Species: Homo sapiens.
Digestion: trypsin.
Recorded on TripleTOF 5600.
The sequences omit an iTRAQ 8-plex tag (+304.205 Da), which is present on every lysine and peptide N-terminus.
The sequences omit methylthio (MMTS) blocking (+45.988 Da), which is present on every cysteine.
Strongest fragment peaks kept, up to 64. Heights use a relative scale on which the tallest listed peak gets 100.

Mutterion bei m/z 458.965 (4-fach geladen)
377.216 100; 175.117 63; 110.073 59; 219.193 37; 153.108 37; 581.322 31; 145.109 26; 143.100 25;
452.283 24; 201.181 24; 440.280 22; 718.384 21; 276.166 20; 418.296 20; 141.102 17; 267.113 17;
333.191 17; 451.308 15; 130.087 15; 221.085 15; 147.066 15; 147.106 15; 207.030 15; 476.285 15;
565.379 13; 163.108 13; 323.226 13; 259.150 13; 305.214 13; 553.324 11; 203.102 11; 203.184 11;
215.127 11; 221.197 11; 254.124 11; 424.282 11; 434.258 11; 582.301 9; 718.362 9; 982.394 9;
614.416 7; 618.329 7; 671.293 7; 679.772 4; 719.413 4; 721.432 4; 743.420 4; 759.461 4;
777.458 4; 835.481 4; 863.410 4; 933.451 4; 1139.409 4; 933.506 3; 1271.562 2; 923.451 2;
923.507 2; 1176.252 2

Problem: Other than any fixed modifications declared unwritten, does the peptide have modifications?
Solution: No modification to report.

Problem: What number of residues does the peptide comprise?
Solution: 12 amino acid residues.

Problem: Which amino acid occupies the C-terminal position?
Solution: The residue is arginine (R).

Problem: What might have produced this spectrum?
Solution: FEHCNFNDVTTR
Confidence: 99%
Alternatives: nothing close

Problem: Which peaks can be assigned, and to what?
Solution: {"110.073": "imm(H)", "175.117": "y1+", "276.166": "y2+", "305.214": "cleaved tag", "377.216": "y3+", "424.282": "a1+", "452.283": "b1+", "476.285": "y4+", "553.324": "a2+", "581.322": "b2+", "718.384": "b3+"}

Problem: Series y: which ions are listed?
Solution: y1, y2, y3 and y4.

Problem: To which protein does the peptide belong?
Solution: CD59 glycoprotein (CD59, P13987), residues 67 to 78.

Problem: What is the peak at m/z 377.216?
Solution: The identity of the m/z 377.216 peak is y3+: the last 3 residues (TTR), charge 1+.